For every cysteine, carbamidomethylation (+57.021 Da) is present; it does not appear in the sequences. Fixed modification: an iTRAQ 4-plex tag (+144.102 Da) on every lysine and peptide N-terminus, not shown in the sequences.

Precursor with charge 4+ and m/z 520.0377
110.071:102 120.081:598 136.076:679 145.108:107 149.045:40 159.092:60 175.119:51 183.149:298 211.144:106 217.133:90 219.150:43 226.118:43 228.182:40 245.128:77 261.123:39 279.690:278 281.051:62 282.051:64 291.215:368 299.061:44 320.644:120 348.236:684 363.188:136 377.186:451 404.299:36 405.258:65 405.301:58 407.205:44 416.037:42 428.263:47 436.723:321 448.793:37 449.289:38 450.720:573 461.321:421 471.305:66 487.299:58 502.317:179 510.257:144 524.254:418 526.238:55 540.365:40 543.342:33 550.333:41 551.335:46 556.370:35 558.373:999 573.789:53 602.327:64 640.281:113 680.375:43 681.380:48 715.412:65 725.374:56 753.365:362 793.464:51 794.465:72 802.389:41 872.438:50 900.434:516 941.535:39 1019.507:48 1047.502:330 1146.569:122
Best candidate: EHDNLFFVYPIPLGK
Posterior probability: 0.99
Chemical formula: C95[13C]6H149N21[15N]2O24
Theoretical neutral mass: 2076.1288 Da
Matched intensity: 76%
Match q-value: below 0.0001
Species: Mus musculus
Observed mass: 2076.122 Da
Peak assignments: 110.07 is immonium H, 120.08 is immonium F, 136.08 is immonium Y, 145.11 is cleaved tag, 183.15 is int PI-CO, 211.14 is int PI, 261.12 is int YP, 279.69 is y(4) 2+, 291.22 is y(1), 320.64 is b(4) 2+, 348.24 is y(2), 377.19 is b(5) 2+, 450.72 is b(6) 2+, 461.32 is y(3), 524.25 is b(7) 2+, 526.24 is b(3), 540.37 is y(4)-H2O, 558.37 is y(4), 573.79 is b(8) 2+, 640.28 is b(4), 725.37 is a(5), 753.37 is b(5), 872.44 is a(6), 900.43 is b(6), 1019.51 is a(7), 1047.50 is b(7), 1146.57 is b(8)

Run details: Sample species: Mus musculus. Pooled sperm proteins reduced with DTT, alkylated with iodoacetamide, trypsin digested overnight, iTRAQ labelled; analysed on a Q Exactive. Conditions of this sample: material: sperm; itraq mix: Cmtm4 knockout and wild type. The peptides result from digestion with trypsin. Spectrometer: Q Exactive.